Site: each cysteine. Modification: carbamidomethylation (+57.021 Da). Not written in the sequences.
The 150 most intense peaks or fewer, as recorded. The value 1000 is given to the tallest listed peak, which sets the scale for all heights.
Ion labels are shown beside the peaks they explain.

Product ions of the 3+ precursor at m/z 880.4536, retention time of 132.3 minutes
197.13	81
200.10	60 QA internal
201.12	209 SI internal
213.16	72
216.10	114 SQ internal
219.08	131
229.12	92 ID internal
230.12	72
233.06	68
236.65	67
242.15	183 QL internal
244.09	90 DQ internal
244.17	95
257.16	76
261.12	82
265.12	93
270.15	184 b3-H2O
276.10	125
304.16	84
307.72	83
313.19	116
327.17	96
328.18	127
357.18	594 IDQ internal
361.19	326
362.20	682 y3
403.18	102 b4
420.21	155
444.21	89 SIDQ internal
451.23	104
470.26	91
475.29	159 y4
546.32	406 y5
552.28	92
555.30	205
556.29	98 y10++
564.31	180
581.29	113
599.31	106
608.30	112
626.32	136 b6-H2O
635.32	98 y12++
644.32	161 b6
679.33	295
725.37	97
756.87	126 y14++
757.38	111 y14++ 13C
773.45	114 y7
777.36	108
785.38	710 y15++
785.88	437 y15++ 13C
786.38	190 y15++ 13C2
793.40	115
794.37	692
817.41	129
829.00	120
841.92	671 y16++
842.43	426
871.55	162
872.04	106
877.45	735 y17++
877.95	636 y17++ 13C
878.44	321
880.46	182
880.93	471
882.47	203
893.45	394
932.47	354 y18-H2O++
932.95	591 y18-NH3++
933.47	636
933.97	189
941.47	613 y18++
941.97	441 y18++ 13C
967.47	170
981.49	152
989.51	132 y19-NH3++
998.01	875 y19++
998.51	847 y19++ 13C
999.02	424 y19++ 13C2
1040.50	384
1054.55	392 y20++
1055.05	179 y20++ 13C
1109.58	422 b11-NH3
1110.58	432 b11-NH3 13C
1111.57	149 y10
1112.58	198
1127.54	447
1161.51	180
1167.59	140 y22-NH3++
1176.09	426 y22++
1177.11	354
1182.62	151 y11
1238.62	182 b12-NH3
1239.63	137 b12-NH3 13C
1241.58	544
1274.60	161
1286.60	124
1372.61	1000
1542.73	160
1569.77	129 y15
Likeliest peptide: SSIDQLLQALGENSANSHNIALSQK at M+1
Conf.: fairly high, 90%
Elemental formula: C110H184N34O41; Theoretical neutral mass: 2637.3358 Da; Share of listed intensity explained: 55%; Bond coverage: 16 of 24; From protein: Nuclear pore complex protein Nup160 (NUP160, Q12769); Neutral mass: 2638.339 Da (M+1 peak)

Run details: The sample was prepared from Homo sapiens. Sample details: run type: fraction series; material: cell lysate tryptic digest; method: 2D SCX-RP UHPLC-MS/MS, long gradients; fraction: SCX 50 mM salt step. For these spectra the fragmentation method was HCD.